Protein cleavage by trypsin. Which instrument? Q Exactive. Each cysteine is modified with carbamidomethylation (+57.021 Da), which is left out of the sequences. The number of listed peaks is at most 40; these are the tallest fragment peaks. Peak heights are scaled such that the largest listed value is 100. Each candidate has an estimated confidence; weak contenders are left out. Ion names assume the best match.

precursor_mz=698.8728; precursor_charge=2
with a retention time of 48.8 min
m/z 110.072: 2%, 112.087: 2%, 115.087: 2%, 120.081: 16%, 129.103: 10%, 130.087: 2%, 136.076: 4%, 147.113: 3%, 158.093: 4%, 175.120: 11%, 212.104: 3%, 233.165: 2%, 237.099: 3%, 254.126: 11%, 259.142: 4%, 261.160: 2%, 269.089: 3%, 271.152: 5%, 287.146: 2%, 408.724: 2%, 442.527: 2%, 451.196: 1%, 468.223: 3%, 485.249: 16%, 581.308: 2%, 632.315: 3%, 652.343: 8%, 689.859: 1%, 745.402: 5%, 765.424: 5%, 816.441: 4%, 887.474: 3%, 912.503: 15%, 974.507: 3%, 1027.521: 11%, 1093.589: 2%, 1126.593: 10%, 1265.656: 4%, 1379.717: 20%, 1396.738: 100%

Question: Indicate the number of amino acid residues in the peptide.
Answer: Length: 12 residues.

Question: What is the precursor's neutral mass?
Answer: The calculation (m/z − 1.00728) × 2 returns 1395.731 Da.

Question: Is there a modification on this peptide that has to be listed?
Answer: No, nothing to report.

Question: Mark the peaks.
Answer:
112.087  immonium R-NH3
120.081  immonium F
158.093  y1-NH3
175.120  y1
233.165  FI-CO internal
254.126  b2-NH3
259.142  y2-NH3
261.160  FI internal
271.152  b2
408.724  b7++
468.223  b4-NH3
485.249  b4
581.308  y5
632.315  b5
652.343  y6
689.859  p-H2O++
745.402  b6
765.424  y7
816.441  b7
887.474  b8
912.503  y8
974.507  b9
1027.521  y9
1126.593  y10
1265.656  y11-NH3
1396.738  p

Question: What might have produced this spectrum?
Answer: NRVDFIAASFTR
Conf.: almost certain
Alternatives: n/a